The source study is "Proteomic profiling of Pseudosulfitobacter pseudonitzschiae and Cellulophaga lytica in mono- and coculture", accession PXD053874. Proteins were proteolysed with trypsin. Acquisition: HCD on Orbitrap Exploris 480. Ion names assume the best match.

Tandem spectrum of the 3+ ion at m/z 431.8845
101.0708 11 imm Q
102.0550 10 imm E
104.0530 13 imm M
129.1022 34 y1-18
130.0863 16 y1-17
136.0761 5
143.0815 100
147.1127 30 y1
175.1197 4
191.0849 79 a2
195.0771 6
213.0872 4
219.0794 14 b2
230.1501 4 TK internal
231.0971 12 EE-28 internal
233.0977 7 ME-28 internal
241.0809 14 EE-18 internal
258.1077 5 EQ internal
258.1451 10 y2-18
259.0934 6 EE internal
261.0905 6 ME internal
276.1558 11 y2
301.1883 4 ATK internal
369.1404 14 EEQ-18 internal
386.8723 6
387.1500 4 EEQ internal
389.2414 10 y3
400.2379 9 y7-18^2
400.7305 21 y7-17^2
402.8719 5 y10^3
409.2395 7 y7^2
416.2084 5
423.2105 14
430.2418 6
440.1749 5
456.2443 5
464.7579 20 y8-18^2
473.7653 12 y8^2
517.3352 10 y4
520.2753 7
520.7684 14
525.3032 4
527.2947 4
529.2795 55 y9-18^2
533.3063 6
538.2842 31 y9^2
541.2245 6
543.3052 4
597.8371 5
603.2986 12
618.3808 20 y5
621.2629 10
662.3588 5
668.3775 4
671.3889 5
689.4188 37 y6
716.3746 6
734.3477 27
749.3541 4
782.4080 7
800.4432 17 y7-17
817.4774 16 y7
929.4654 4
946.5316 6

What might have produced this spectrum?
1) SMEEQATKIEK | 99%